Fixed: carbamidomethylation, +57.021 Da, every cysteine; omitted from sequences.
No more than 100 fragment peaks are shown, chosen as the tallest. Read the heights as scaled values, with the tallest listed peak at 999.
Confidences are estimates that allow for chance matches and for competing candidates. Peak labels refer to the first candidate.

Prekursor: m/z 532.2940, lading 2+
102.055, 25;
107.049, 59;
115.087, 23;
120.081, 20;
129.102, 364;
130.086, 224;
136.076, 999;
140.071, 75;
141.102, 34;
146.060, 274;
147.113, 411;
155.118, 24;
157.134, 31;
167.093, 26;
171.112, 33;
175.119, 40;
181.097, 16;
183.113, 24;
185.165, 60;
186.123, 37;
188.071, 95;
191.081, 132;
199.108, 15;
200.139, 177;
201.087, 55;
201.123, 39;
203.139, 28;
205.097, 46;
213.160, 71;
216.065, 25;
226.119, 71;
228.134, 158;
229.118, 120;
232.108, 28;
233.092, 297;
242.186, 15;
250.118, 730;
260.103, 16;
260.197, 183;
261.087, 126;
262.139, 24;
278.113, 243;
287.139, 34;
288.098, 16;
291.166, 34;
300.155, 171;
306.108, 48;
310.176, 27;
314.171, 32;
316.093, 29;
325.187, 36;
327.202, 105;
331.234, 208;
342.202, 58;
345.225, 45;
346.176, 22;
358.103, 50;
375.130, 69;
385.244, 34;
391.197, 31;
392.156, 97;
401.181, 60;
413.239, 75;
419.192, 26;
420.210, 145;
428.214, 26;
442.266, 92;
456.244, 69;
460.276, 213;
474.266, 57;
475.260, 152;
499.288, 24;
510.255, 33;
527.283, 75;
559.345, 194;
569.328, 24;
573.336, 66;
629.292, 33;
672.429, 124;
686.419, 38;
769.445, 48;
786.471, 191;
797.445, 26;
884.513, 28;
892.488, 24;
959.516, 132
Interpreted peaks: 136.076 = Y immonium, 250.118 = a2, 147.113 = y1, 129.102 = y1-H2O, 278.113 = b2, 130.086 = y1-NH3, 460.276 = y4, 331.234 = y3, 559.345 = y5, 786.471 = y7, 260.197 = y2, 200.139 = internal NL-CO, 300.155 = internal VEA, 228.134 = internal NL, 261.087 = b2-NH3, 672.429 = y6, 229.118 = internal VE, 327.202 = internal NLV, 392.156 = b3, 442.266 = y4-H2O, 413.239 = internal LVEA, 213.160 = internal LV, 375.130 = b3-NH3, 456.244 = internal NLVE, 185.165 = internal LV-CO, 342.202 = internal LVE, 201.087 = internal EA, 769.445 = y7-NH3, 201.123 = internal VE-CO, 314.171 = internal EAL, 391.197 = internal YNL, 102.055 = E immonium, 260.103 = b2-H2O, 242.186 = y2-H2O
Likeliest peptide: NYNLVEALK (prob. 0.99)
Elemental formula: C48H78N12O15; Calculated monoisotopic mass: 1062.5710 Da; Precursor mass error: +2.3 ppm; Intensity explained: 67%; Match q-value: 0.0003; Protein match: Serpin family D member 1 (SERPIND1, F7BM31); Position in protein: 399-407; Measured neutral mass: 1062.573 Da; Stretches of unproven order: N1-Y2

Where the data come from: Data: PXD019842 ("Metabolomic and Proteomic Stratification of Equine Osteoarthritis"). Species sampled: Equus caballus. Sample conditions: material: synovial fluid; extract: ProteoMiner depleted. Proteolysis: trypsin. The measurements were made on Q Exactive.